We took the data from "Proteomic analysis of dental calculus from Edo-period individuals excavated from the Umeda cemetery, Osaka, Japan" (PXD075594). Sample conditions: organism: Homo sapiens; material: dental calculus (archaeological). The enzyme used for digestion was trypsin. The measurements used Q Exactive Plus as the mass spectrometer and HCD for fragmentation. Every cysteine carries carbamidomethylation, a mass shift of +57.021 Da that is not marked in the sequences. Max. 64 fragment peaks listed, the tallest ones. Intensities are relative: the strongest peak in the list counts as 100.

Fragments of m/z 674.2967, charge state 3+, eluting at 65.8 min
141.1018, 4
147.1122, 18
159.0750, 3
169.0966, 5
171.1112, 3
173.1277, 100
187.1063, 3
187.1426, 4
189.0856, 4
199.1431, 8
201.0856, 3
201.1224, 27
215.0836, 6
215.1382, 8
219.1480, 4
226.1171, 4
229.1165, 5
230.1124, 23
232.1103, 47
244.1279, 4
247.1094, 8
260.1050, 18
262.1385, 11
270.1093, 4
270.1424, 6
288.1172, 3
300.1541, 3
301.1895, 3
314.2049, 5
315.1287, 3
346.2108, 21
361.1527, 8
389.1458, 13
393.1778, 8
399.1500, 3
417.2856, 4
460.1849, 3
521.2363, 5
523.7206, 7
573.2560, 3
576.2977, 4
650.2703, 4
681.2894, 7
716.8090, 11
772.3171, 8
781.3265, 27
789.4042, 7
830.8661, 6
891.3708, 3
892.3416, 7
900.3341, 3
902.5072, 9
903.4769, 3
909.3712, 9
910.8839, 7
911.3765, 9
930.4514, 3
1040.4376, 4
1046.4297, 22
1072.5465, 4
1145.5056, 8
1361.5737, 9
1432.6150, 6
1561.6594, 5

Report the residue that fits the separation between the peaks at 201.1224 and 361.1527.
The gap comes to 160.0303. The residue that fits is cysteine (C) with carbamidomethylation, residue mass 160.0306.

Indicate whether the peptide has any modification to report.
No, none to report.

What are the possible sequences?
TVCVEASEVHQMEQMDK, 99%

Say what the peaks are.
147.1122 → y1
159.0750 → internal AS
173.1277 → a2
201.0856 → internal EA
201.1224 → b2
229.1165 → internal VE
232.1103 → internal VC-CO
244.1279 → y2-H2O
260.1050 → internal VC
262.1385 → y2
270.1093 → internal EAS-H2O
288.1172 → internal EAS
300.1541 → internal VEA
361.1527 → b3
389.1458 → internal CVE
393.1778 → y3
460.1849 → internal CVEA
521.2363 → y4
523.7206 → y8++
573.2560 → y9++
681.2894 → y11++
716.8090 → y12++
772.3171 → y13-H2O++
781.3265 → y6
830.8661 → y14++
891.3708 → y7-H2O
892.3416 → y7-NH3
909.3712 → y7
910.8839 → y15++
1046.4297 → y8
1145.5056 → y9
1361.5737 → y11
1432.6150 → y12
1561.6594 → y13